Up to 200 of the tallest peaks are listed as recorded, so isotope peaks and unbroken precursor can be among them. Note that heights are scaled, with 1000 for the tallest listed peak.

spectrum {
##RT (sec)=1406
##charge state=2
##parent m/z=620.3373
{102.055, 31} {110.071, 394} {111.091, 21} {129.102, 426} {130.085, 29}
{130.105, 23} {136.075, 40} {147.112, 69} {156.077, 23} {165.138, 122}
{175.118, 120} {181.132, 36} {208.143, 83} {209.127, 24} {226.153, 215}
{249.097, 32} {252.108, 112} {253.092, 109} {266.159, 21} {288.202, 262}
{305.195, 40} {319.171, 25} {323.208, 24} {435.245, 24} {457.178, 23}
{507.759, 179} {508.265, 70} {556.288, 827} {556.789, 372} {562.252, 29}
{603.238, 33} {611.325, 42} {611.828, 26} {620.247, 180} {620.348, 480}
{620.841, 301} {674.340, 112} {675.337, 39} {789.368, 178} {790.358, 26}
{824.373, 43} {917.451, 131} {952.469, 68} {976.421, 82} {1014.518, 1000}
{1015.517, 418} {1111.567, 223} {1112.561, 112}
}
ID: KPPKDEQELR
Estimated probability: 0.99
Calculated mass: 1238.6619 Da
Precursor mass error: -1.5 ppm
Explained intensity: 63%
Protein match: Thiol:disulfide interchange protein DsbA (dsbA, P32557)
Position in protein: 117-126
Organism: Vibrio cholerae
Observed mass: 1238.660 Da
Order not fixed by the main ion series: E6-E8
Explained peaks: [(102.06, "imm. E"), (175.12, "y1"), (208.14, "b2-H2O"), (209.13, "b2-NH3"), (226.15, "b2"), (288.20, "y2"), (305.20, "b3-H2O"), (323.21, "b3"), (507.76, "y8++"), (508.27, "y8++ isotope"), (556.29, "y9++"), (556.79, "y9++ isotope"), (611.33, "precursor-H2O++"), (611.83, "precursor-H2O++ isotope"), (674.34, "y5"), (675.34, "y5 isotope"), (789.37, "y6"), (917.45, "y7"), (952.47, "b8"), (1014.52, "y8"), (1015.52, "y8 isotope"), (1111.57, "y9"), (1112.56, "y9 isotope")]

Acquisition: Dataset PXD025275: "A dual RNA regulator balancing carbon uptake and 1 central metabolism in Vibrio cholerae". Sample species: Vibrio cholerae O1 biovar El Tor str. N16961. Sample conditions: material: cell lysate immunoprecipitate; genotype: wild type with SPA-tagged vcdP over-expression plasmid; treatment: anti-FLAG pull-down; medium: LB; time: mid-log phase. Proteins were digested with trypsin. Mass spectrometer: Q Exactive Plus. Fragmentation method: HCD.